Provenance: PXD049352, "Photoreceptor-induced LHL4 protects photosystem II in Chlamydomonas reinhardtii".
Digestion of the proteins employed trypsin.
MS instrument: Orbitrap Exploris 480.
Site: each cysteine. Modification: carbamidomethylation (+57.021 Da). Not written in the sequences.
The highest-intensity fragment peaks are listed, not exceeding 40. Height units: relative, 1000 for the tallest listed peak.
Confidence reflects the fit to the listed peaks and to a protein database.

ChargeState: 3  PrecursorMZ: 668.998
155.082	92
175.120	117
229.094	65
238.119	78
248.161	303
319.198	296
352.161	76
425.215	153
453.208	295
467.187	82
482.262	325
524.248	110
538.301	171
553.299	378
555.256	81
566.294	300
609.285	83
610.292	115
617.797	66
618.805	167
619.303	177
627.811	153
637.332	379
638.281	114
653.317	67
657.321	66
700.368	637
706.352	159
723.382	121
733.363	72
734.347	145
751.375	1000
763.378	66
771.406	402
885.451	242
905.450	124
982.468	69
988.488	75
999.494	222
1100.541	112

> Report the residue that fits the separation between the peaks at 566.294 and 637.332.
Here the gap is 71.038, a match for alanine (A) with its residue mass of 71.037.

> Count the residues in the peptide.
A total of 19 residues.

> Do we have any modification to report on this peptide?
No, none.

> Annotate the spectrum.
y2 = 248.161; y3 = 319.198; y4 = 482.262; y5 = 553.299; y6 = 700.368; y7 = 771.406; y8 = 885.451; y9 = 999.494; y10 = 1100.541; y12++ = 627.811; b4 = 453.208; b5 = 566.294; b6 = 637.332; b7 = 751.375; b9 = 905.450; b12++ = 617.797; b13++ = 653.317; y9-NH3 = 982.468; y12-H2O++ = 618.805; y12-NH3++ = 619.303; b7-H2O = 733.363; b7-NH3 = 734.347; b10-H2O = 988.488; b12-NH3++ = 609.285; a4 = 425.215; a5 = 538.301; a7 = 723.382; PG internal = 155.082; NN internal = 229.094; PGTNNA internal = 555.256

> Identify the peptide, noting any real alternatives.
1) LSDHLANPGTNNAFAYATK, 0.99

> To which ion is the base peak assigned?
The ion b7 gives the peak at m/z 751.375; it corresponds to the first 7 residues (LSDHLAN), charge 1+.

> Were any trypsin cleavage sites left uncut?
Missed cleavages: none.

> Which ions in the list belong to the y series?
y2, y3, y4, y5, y6, y7, y8, y9, y10 and y12.

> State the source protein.
Chlorophyll a-b binding protein, chloroplastic (LhcII-4, Q93VE0), residues 234 to 252.